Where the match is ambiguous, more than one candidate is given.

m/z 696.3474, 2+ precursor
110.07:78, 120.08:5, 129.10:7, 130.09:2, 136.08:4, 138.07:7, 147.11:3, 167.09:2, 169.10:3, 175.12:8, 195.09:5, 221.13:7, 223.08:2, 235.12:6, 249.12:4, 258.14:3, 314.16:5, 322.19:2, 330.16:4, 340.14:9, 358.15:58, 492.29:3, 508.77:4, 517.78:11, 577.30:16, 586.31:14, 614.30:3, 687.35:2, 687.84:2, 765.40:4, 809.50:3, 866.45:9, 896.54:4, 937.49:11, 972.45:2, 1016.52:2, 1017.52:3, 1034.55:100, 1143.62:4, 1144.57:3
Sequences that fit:
- YGHPATC(cam)LAVFR [0.99]
Molecular formula: C63H94N18O16S
Fragment assignments: 110.07 H immonium; 120.08 F immonium; 136.08 Y immonium; 167.09 int(GH-CO); 169.10 int(PA); 175.12 y1; 195.09 int(GH); 235.12 int(HP); 322.19 y2; 330.16 a3; 340.14 b3-H2O; 358.15 b3; 492.29 y4; 508.77 y9-H2O^2; 517.78 y9^2; 577.30 y10-H2O^2; 586.31 y10^2; 614.30 int(PATC(cam)LA); 687.35 prec-H2O^2; 687.84 prec-NH3^2; 765.40 y6; 866.45 y7; 937.49 y8; 1017.52 y9-NH3; 1034.55 y9

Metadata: The sample was taken from Homo sapiens. Recorded for this sample: run type: fraction series; strain: Hep3B; material: cells; health: hepatocellular carcinoma; method: Q Exactive, data-dependent LC-MS/MS; fraction: fraction 13. Peptide fragmentation: HCD.